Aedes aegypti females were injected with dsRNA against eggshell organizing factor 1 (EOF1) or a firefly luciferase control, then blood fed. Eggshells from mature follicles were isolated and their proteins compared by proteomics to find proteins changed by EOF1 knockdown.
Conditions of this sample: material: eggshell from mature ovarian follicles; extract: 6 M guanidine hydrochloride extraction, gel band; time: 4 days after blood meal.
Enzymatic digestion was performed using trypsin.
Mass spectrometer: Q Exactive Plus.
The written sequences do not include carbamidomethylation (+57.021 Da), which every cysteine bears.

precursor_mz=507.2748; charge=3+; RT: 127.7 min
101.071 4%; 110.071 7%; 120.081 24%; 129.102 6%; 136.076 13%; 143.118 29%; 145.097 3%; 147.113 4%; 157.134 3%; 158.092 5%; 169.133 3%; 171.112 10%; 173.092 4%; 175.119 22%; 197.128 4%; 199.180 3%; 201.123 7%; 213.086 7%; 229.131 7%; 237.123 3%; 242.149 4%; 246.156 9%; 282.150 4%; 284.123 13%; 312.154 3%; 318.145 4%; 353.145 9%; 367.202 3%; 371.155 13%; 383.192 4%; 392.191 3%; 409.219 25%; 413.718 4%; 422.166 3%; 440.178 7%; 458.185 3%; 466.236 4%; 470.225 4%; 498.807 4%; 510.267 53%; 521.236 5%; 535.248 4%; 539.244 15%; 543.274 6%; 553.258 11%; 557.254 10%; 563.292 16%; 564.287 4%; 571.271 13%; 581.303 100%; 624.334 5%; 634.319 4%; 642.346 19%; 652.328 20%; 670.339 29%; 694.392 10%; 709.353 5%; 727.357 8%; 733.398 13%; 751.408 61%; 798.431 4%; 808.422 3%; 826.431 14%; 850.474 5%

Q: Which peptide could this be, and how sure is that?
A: VPDASSLVGIATYAR [confident]

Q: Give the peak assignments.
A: 136.076 [imm(Y)], 143.118 [GI-CO internal], 145.097 [AT-CO internal], 158.092 [y1-NH3], 169.133 [a2], 171.112 [GI internal], 173.092 [AT internal], 175.119 [y1], 197.128 [b2], 201.123 [SL internal], 213.086 [PD internal], 229.131 [y2-NH3], 242.149 [GIA internal], 246.156 [y2], 282.150 [y5-H2O++], 284.123 [PDA internal], 312.154 [b3], 367.202 [y7-H2O++], 371.155 [PDAS internal], 383.192 [b4], 392.191 [y3-NH3], 409.219 [y3], 458.185 [PDASS internal], 470.225 [b5], 510.267 [y4], 539.244 [b6-H2O], 557.254 [b6], 563.292 [y5-H2O], 571.271 [PDASSL internal], 581.303 [y5], 642.346 [a7], 652.328 [b7-H2O], 670.339 [b7], 694.392 [y6], 733.398 [y7-H2O], 751.408 [y7], 798.431 [a9], 808.422 [b9-H2O], 826.431 [b9], 850.474 [y8]

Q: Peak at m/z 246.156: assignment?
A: m/z 246.156 is labelled y2, which refers to the last 2 residues (AR), charge 1+.

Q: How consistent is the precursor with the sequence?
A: Calculation gives m/z 507.2753, hence an error of -1.1 ppm.

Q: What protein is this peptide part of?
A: Tyrosinase copper-binding domain-containing protein (5575366, Q16P46), residues 102 to 116; the same sequence is also encoded elsewhere (other genes: 1).